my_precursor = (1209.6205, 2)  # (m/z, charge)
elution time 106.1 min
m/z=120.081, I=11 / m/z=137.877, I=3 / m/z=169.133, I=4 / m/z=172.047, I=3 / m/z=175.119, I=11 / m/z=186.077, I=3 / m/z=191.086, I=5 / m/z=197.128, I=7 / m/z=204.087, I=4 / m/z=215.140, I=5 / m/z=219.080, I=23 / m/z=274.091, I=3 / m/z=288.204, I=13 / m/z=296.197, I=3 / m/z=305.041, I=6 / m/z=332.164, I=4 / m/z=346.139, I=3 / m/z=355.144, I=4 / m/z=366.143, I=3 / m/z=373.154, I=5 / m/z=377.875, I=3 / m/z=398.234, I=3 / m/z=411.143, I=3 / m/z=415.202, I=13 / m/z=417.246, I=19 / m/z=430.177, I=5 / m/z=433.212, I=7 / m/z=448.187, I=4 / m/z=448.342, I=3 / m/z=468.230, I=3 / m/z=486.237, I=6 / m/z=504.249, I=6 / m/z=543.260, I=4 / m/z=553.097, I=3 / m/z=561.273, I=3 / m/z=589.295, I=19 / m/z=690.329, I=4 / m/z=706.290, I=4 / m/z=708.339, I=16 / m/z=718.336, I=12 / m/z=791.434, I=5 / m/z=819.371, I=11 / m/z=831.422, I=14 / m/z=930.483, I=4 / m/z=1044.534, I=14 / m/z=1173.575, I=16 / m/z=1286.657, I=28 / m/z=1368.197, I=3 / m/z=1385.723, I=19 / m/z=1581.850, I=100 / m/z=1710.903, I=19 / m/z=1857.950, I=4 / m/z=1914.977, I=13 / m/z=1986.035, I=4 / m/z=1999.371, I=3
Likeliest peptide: SMITAGFEPVVIENVLEGDELR - 0.99
Calculated monoisotopic mass: 2417.2148 Da | Matched intensity: 86% | Backbone bonds with an ion: 18 of 21 | Species: Homo sapiens | Measured neutral mass: 2417.226 Da
Marked peaks: [(1581.85, "y14"), (1286.66, "y11"), (219.08, "b2"), (1710.90, "y15"), (417.25, "y3"), (589.30, "y5"), (1385.72, "y12"), (1173.58, "y10"), (708.34, "b7"), (1044.53, "y9"), (831.42, "y7"), (1914.98, "y17"), (288.20, "y2"), (415.20, "b4-H2O"), (718.34, "y6"), (819.37, "b8-H2O"), (120.08, "immonium F"), (175.12, "y1"), (433.21, "b4"), (197.13, "PV internal"), (504.25, "b5"), (486.24, "b5-H2O"), (215.14, "IT internal"), (791.43, "y14²⁺"), (191.09, "a2"), (690.33, "b7-H2O"), (1857.95, "y16"), (332.16, "b3"), (169.13, "PV-CO internal"), (930.48, "y8"), (543.26, "b6-H2O"), (1986.04, "y18"), (561.27, "b6"), (296.20, "PVV internal")]

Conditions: The sample originates from Homo sapiens. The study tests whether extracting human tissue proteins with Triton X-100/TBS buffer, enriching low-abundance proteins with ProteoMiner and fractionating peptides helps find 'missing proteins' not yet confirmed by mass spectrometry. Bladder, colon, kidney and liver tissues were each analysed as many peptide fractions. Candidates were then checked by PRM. Sample details: material: bladder tissue; method: LC-MS/MS, Q Exactive HF. Peptides were produced with trypsin as the protease. Tandem mass spectra were obtained by HCD.